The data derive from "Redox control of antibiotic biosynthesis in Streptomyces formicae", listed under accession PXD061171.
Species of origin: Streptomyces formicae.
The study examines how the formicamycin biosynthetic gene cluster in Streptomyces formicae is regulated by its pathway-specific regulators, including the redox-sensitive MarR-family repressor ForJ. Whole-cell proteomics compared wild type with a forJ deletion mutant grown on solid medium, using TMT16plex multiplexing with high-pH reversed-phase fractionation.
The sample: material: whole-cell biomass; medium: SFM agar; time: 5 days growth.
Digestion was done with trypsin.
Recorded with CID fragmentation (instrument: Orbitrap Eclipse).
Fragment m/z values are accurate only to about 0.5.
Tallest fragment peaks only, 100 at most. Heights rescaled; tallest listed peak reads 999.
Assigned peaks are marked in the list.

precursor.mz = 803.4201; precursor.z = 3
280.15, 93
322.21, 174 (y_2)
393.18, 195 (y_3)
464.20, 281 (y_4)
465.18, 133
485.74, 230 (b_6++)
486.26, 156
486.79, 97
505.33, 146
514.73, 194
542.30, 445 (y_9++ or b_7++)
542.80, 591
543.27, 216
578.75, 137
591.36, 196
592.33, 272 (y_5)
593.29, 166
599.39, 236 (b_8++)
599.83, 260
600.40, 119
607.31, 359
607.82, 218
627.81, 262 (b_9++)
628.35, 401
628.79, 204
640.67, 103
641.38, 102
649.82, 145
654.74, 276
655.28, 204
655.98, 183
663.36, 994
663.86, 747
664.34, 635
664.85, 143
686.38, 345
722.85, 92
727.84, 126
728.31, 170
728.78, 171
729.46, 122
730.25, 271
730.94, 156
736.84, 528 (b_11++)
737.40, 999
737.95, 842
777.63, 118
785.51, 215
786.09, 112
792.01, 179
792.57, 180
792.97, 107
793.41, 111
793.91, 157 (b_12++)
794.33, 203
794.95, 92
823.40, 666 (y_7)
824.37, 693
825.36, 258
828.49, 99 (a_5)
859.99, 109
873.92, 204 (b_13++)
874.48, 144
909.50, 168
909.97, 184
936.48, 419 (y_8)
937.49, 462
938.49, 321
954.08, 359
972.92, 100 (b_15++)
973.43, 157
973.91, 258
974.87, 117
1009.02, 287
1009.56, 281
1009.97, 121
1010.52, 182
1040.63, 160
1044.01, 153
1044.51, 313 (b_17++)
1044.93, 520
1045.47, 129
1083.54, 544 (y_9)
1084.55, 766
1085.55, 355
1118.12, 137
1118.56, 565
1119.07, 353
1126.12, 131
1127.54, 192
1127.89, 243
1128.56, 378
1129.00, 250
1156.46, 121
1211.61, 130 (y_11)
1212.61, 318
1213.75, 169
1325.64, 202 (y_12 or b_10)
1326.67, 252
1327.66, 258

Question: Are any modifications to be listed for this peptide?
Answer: Yes, record a TMTpro tag on the N-terminus and carbamidomethylation on C13.

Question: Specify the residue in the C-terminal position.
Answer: Residue: arginine (R).

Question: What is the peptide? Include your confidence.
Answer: (tmtpro)-HVVDTNLNGAFLC(cam)AQAAFR - 99%